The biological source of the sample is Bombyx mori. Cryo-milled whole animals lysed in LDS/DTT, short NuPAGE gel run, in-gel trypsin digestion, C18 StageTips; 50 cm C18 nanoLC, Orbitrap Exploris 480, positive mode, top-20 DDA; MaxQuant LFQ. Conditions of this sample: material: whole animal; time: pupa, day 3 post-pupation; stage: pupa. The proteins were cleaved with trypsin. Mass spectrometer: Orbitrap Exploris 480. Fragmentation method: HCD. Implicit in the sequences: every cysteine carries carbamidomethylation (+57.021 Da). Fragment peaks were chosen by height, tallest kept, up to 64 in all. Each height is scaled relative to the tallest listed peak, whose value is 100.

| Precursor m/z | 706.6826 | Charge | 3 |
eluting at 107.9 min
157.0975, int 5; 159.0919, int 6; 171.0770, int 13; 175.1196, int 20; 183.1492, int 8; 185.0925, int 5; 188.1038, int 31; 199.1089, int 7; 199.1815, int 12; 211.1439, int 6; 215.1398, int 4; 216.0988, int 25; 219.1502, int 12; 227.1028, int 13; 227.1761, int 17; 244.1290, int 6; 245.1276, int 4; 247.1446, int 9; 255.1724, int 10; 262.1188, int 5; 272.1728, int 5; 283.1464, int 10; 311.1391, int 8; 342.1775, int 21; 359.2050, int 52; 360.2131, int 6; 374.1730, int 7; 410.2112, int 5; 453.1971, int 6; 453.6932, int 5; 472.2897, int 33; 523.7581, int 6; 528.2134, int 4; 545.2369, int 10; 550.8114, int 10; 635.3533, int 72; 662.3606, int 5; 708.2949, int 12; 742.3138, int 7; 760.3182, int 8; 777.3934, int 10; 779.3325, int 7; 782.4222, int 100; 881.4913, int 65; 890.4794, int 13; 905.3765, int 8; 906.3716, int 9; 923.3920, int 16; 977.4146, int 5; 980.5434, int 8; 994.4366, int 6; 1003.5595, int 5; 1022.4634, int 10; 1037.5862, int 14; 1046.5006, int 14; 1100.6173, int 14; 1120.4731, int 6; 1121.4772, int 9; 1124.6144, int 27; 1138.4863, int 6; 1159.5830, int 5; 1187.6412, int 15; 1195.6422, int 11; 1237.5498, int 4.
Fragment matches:
m/z 175.1196: y1 +R
m/z 359.2050: y3 +PS
m/z 472.2897: y4 +L
m/z 635.3533: y5 +Y
m/z 782.4222: y6 +F
m/z 881.4913: y7 +V
m/z 1037.5862: y9 +GV
m/z 1124.6144: y10 +S
m/z 1195.6422: y11 +A
m/z 216.0988: b2 +NT
m/z 923.3920: b8
m/z 994.4366: b9 +A
m/z 1138.4863: b11 +SG
m/z 1237.5498: b12 +V
m/z 245.1276: y2-17
m/z 342.1775: y3-17
m/z 742.3138: b7-18
m/z 905.3765: b8-18
m/z 906.3716: b8-17
m/z 1120.4731: b11-18
m/z 188.1038: a2
m/z 157.0975: int. GV
m/z 183.1492: int. LP-28
m/z 185.0925: int. PS
m/z 199.1089: int. TP
m/z 211.1439: int. LP
m/z 219.1502: int. VF-28
m/z 227.1028: int. PE
m/z 244.1290: int. SGV
m/z 247.1446: int. VF
m/z 283.1464: int. FY-28
m/z 311.1391: int. FY
m/z 374.1730: int. PEF
m/z 410.2112: int. VFY
m/z 545.2369: int. PEFGN
Call: NTPEFGNYASGVVFYLPSR [0.99]
Modifications: none; Molecular formula: C98H140N24O29; Calculated monoisotopic mass: 2117.0218 Da; Precursor error: +2.0 ppm; Intensity explained: 72%; Cleavages seen: 11 of 18